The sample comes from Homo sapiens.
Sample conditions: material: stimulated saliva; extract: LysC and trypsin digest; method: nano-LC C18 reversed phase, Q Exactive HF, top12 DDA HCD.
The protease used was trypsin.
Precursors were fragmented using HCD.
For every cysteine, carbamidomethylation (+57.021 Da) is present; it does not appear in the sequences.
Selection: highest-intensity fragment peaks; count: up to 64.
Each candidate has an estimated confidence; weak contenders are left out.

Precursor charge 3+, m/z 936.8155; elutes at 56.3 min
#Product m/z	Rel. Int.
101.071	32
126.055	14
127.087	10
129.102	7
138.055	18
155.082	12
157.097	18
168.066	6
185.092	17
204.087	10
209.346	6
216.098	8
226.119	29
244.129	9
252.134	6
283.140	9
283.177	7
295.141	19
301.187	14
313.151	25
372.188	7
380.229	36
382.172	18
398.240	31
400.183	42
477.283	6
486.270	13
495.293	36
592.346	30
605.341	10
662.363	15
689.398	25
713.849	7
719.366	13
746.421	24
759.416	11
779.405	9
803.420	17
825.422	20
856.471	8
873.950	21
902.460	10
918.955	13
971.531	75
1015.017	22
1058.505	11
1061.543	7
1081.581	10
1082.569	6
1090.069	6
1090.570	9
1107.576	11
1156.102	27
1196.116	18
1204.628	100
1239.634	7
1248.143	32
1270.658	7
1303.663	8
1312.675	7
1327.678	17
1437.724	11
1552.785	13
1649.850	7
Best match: SPQSPPGKPQGPPPQGGNQPQGPPPPPGK with an M+1 precursor
Match probability: 0.90
Monoisotopic mass: 2806.4151 Da | Matched intensity: 83% | Bond coverage: 19 of 28 | Protein: Basic salivary proline-rich protein 1 (PRB1, P04280) | Residues: 272-300 | Neutral mass: 2807.425 Da (M+1 peak)
Assignments: [(301.187, "y(3)"), (398.240, "y(4)"), (495.293, "y(5)"), (592.346, "y(6)"), (689.398, "y(7)"), (746.421, "y(8)"), (971.531, "y(10)"), (486.270, "y(10) 2+"), (1270.658, "y(13)"), (1327.678, "y(14)"), (1552.785, "y(16)"), (1649.850, "y(17)"), (825.422, "y(17) 2+"), (873.950, "y(18) 2+"), (902.460, "y(19) 2+"), (1015.017, "y(21) 2+"), (1107.576, "y(23) 2+"), (1156.102, "y(24) 2+"), (1204.628, "y(25) 2+"), (1248.143, "y(26) 2+"), (185.092, "b(2)"), (313.151, "b(3)"), (400.183, "b(4)"), (779.405, "b(8)"), (1061.543, "b(11)"), (918.955, "b(19) 2+"), (129.102, "y(1)-H2O"), (283.177, "y(3)-H2O"), (380.229, "y(4)-H2O"), (1082.569, "y(11)-NH3"), (1196.116, "y(25)-NH3 2+"), (1239.634, "y(26)-NH3 2+"), (1303.663, "y(27)-NH3 2+"), (295.141, "b(3)-H2O"), (382.172, "b(4)-H2O"), (157.097, "a(2)"), (372.188, "a(4)"), (127.087, "int(PG-CO)"), (155.082, "int(PG)"), (216.098, "int(QS)"), (226.119, "int(PQ)"), (252.134, "int(PPG)"), (283.140, "int(PQG)"), (477.283, "int(PPGKP)"), (605.341, "int(PPGKPQ)"), (101.071, "Imm-Q")]